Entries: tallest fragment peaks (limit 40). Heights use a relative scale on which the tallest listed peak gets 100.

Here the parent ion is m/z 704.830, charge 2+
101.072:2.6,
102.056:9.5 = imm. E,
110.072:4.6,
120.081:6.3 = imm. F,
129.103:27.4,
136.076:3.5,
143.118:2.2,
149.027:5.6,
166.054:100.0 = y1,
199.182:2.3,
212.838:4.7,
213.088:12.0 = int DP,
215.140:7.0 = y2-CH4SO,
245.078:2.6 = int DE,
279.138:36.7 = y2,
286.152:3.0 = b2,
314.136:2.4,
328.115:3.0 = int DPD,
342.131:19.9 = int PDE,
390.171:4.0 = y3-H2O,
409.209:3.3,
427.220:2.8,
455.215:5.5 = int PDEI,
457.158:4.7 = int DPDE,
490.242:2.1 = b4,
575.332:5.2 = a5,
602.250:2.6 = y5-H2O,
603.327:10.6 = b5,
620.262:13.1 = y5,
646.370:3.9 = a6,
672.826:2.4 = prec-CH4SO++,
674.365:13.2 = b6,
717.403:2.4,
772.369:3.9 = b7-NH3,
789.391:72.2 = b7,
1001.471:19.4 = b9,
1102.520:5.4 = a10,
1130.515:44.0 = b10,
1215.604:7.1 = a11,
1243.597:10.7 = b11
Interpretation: REFGIADPDEIM[Oxidation] 99%
Theoretical neutral mass: 1407.6340 Da
Protein: Peroxisomal acyl-coenzyme A oxidase 1 (ACOX1, Q15067)
Position in protein: 75-86
Taxon: Homo sapiens

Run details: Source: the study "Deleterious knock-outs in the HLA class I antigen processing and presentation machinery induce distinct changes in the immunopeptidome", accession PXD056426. Sample origin: Homo sapiens. Sample conditions: strain: HAP1; material: cultured cells; extract: HLA class I immunopeptides (W6/32 immunoprecipitation). Enzyme: none (no digestion step). Instrument: Q Exactive HF, HCD.